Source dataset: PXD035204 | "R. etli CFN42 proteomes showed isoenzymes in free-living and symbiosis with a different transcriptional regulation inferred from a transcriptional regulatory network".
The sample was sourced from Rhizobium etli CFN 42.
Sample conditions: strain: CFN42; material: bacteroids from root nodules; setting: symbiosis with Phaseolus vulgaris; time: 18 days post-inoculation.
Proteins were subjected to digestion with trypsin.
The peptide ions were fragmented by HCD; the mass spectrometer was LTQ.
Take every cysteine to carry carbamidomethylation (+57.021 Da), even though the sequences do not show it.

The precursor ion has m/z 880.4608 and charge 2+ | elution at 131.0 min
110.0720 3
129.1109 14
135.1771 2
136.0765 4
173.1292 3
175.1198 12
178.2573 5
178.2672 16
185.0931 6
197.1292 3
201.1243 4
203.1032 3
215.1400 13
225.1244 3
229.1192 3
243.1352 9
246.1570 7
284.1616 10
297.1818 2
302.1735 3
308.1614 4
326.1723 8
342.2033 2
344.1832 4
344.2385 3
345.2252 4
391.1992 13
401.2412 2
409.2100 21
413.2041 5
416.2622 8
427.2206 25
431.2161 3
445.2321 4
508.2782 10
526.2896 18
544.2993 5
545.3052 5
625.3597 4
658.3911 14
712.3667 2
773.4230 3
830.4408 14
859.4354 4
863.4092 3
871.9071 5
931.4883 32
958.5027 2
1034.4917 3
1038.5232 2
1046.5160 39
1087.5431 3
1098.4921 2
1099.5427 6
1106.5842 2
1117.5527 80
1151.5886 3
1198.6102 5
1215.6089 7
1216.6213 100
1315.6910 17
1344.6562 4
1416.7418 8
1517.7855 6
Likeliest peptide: EITTVVADTGDIEAVAR
Est. probability: 99%
Modifications: none
Formula: C74H126N20O29
Theoretical neutral mass: 1758.9000 Da
Precursor error: +4.0 ppm
Cleavages seen: 15 of 16
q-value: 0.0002
Protein: Transaldolase (tal, Q2K414)
Residues: 10-26
Species: Rhizobium etli
Order taken from the database: E1-I2
Fragment annotation:
110.0720 3 unassigned
129.1109 14 unassigned
135.1771 2 unassigned
136.0765 4 unassigned
173.1292 3 internal TV-CO
175.1198 12 y1
178.2573 5 unassigned
178.2672 16 unassigned
185.0931 6 internal TT-H2O
197.1292 3 unassigned
201.1243 4 internal TV
203.1032 3 internal TT
215.1400 13 a2
225.1244 3 b2-H2O
229.1192 3 internal DI
243.1352 9 b2
246.1570 7 y2
284.1616 10 internal TTV-H2O
297.1818 2 unassigned
302.1735 3 internal TTV
308.1614 4 unassigned
326.1723 8 b3-H2O
342.2033 2 unassigned
344.1832 4 b3
344.2385 3 unassigned
345.2252 4 y3
391.1992 13 unassigned
401.2412 2 internal TTVV
409.2100 21 unassigned
413.2041 5 unassigned
416.2622 8 y4
427.2206 25 b4-H2O
431.2161 3 unassigned
445.2321 4 b4
508.2782 10 unassigned
526.2896 18 b5-H2O
544.2993 5 b5
545.3052 5 y5
625.3597 4 b6-H2O
658.3911 14 y6
712.3667 2 unassigned
773.4230 3 y7
830.4408 14 y8
859.4354 4 unassigned
863.4092 3 unassigned
871.9071 5 unassigned
931.4883 32 y9
958.5027 2 unassigned
1034.4917 3 unassigned
1038.5232 2 unassigned
1046.5160 39 y10
1087.5431 3 unassigned
1098.4921 2 unassigned
1099.5427 6 y11-H2O
1106.5842 2 unassigned
1117.5527 80 y11
1151.5886 3 unassigned
1198.6102 5 y12-H2O
1215.6089 7 b12
1216.6213 100 y12
1315.6910 17 y13
1344.6562 4 b13
1416.7418 8 y14
1517.7855 6 y15